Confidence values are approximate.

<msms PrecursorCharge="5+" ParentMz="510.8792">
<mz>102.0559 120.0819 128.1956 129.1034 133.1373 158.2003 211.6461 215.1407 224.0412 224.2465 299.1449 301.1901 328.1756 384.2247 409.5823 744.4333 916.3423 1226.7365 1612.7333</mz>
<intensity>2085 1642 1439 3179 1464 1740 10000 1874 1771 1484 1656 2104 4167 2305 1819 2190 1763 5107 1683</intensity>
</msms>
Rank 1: GRNPQTGEEIEIPASKVPAFKPGK, 60%
Annotation:
mz,ion
1226.74,y12
328.18,b3
129.10,y1-H2O
384.22,internal-PASK
301.19,y3
102.06,imm. E
409.58,y12+++
120.08,imm. F

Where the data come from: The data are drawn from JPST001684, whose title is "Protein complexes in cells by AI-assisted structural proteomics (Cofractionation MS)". Derived from Bacillus subtilis subsp. subtilis str. 168. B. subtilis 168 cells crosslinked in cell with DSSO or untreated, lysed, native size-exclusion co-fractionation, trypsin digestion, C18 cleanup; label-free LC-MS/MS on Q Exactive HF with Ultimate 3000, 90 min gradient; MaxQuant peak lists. Conditions of this sample: strain: 168. Digestion was done with trypsin.